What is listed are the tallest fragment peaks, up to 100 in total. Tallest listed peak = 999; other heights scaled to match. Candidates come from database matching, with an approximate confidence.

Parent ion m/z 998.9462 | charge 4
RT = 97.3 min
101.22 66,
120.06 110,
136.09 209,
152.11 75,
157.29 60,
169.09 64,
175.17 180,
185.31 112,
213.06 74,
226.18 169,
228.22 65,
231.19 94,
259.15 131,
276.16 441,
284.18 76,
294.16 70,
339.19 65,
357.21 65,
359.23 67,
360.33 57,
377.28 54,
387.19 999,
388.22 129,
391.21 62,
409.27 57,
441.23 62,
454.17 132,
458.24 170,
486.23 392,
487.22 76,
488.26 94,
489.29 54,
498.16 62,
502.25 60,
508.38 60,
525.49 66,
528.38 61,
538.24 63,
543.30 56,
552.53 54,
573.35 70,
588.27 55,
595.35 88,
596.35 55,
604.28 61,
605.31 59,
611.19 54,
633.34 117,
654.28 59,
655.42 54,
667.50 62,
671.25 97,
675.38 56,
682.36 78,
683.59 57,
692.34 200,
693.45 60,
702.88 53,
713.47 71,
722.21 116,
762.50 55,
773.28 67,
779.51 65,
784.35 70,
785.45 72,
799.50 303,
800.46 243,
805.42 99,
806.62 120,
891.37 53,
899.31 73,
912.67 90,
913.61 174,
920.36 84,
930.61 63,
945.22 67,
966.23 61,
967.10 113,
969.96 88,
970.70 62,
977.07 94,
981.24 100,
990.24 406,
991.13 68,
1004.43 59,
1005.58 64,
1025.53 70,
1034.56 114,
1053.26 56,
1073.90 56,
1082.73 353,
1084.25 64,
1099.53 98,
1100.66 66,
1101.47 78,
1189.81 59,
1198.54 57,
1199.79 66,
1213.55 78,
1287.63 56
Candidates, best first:
- (-17.03)-QFQVFNDQNTSSYSAEPQLDVNYYHNDLGPFDTR	99%
Error: -0.1 ppm
Share of listed intensity explained: 44%
Bonds covered: 16 of 33
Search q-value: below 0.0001
Neutral mass: 3991.756 Da
Residues the ladder does not order: Q1-F2, N6-E16, P17-Q18, D20-V21, N22-H25, G29-P30
Peaks accounted for: 120.06 -> F immonium; 136.09 -> Y immonium; 175.17 -> y1; 231.19 -> a2; 259.15 -> b2; 276.16 -> y2; 359.23 -> a3; 387.19 -> b3; 388.22 -> b3 isotope; 391.21 -> y3; 458.24 -> a4; 486.23 -> b4; 487.22 -> b4 isotope; 538.24 -> y4; 633.34 -> b5; 692.34 -> y6; 693.45 -> y6 isotope; 722.21 -> y18^3; 805.42 -> y7; 806.62 -> y13^2; 913.61 -> y15^2; 920.36 -> y8; 969.96 -> y16^2; 1034.56 -> y9; 1082.73 -> y18^2

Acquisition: Sample details: organism: Salmonella enterica serovar Typhimurium; material: cells; medium: M9CA medium with glucose. The protein sample was treated with trypsin for digestion. Data were collected on Orbitrap Fusion Lumos. The fragment scans are low resolution (about ±0.5 m/z).